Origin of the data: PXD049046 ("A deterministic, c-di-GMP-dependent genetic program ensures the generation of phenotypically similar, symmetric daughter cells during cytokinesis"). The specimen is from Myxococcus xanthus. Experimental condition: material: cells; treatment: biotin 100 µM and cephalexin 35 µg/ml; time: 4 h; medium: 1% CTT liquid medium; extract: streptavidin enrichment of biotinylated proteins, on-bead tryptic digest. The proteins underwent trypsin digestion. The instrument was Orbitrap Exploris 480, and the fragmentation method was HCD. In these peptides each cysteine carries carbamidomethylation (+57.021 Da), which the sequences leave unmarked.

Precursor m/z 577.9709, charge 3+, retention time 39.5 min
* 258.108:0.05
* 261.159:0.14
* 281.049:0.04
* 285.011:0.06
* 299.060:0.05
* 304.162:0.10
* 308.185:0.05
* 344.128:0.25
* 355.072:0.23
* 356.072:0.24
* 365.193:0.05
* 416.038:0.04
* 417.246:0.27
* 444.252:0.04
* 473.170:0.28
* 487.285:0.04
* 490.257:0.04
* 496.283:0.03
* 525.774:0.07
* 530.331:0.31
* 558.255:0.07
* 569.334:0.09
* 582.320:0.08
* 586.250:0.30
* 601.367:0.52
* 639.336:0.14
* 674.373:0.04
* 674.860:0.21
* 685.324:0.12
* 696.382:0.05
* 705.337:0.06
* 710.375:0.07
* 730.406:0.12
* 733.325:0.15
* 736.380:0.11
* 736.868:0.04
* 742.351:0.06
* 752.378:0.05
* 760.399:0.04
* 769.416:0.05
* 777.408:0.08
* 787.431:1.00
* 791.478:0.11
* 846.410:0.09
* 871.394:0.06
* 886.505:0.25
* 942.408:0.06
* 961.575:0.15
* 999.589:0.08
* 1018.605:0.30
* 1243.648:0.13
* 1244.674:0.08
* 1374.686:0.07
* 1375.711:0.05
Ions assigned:
ion	m/z
y2	304.162
y3	417.246
y4	530.331
y5	601.367
y6	730.406
y7	787.431
y8	886.505
y9	999.589
y11	1243.648
y12	1374.686
y13 2+	736.380
b2	261.159
b6	733.325
b7	846.410
y7-H2O	769.416
int. GEA	258.108
int. PMD	344.128
int. PMDE	473.170
int. PMDELV	685.324
First choice: FIPMDELVGEALLRE
Reliability: 0.99
Modified residues: none
Formula: C78H126N18O24S
Explained intensity: 56%
Backbone bonds with an ion: 11 of 14
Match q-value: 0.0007
Source protein: carbonic anhydrase (BHS09_23690, A0AAE6G2S5)
Protein positions: 205-219
Protein's organism: Myxococcus xanthus
Measured neutral mass: 1730.891 Da
Cleavage: one end was not made by the enzyme